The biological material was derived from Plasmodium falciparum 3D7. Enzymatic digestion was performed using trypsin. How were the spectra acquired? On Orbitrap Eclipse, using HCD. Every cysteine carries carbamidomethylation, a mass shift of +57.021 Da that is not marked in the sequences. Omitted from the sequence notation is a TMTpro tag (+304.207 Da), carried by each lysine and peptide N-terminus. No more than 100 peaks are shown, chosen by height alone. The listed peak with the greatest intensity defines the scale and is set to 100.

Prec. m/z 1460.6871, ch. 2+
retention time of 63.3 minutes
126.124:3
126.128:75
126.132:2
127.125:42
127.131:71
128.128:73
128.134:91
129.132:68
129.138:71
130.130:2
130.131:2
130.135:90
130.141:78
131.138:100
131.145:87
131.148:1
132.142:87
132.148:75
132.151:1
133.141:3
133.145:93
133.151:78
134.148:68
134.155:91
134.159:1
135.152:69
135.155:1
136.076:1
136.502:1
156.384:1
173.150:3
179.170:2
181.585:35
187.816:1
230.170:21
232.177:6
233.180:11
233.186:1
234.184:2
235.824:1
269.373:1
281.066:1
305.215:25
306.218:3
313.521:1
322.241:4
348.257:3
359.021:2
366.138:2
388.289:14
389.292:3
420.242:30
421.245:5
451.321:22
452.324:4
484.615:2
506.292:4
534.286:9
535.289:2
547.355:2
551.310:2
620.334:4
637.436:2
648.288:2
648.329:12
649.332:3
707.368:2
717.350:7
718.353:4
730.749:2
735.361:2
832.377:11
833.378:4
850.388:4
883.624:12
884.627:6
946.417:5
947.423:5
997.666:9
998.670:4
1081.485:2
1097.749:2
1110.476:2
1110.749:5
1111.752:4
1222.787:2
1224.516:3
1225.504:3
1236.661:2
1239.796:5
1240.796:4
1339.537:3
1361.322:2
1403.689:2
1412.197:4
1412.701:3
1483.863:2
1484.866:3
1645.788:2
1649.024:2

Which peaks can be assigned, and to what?
126.124 (reporter) | 126.128 (reporter) | 126.132 (reporter) | 127.125 (reporter) | 127.131 (reporter) | 128.128 (reporter) | 128.134 (reporter) | 129.132 (reporter) | 129.138 (reporter) | 130.130 (reporter) | 130.131 (reporter) | 130.135 (reporter) | 130.141 (reporter) | 131.138 (reporter) | 131.145 (reporter) | 131.148 (reporter) | 132.142 (reporter) | 132.148 (reporter) | 132.151 (reporter) | 133.141 (reporter) | 133.145 (reporter) | 133.151 (reporter) | 134.148 (reporter) | 134.155 (reporter) | 134.159 (reporter) | 135.152 (reporter) | 135.155 (reporter) | 136.076 (imm. Y) | 305.215 (tag ion) | 306.218 (tag ion isotope) | 420.242 (b1) | 421.245 (b1 isotope) | 451.321 (y1) | 452.324 (y1 isotope) | 506.292 (a2) | 534.286 (b2) | 535.289 (b2 isotope) | 547.355 (internal NK) | 620.334 (a3) | 648.329 (b3) | 649.332 (b3 isotope) | 717.350 (b4-H3PO4) | 718.353 (b4-H3PO4 isotope) | 832.377 (b5-H3PO4) | 833.378 (b5-H3PO4 isotope) | 883.624 (y2) | 884.627 (y2 isotope) | 946.417 (b6-H3PO4) | 947.423 (b6-H3PO4 isotope) | 997.666 (y3) | 998.670 (y3 isotope) | 1110.749 (y4) | 1111.752 (y4 isotope) | 1224.516 (b8-H3PO4) | 1239.796 (y5) | 1240.796 (y5 isotope) | 1339.537 (b9-H3PO4) | 1483.863 (y7) | 1484.866 (y7 isotope)

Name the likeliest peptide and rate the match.
1. DNNS[Phospho]DNYDDEDELNKK 99%

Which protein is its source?
Phosducin-like protein 1, putative (PF3D7_0516400, Q8I3U4), residues 264 to 279.

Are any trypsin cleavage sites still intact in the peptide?
Uncut after K15; total 1.

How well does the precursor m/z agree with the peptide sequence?
Theoretical m/z 1460.6869; mass error +0.1 ppm.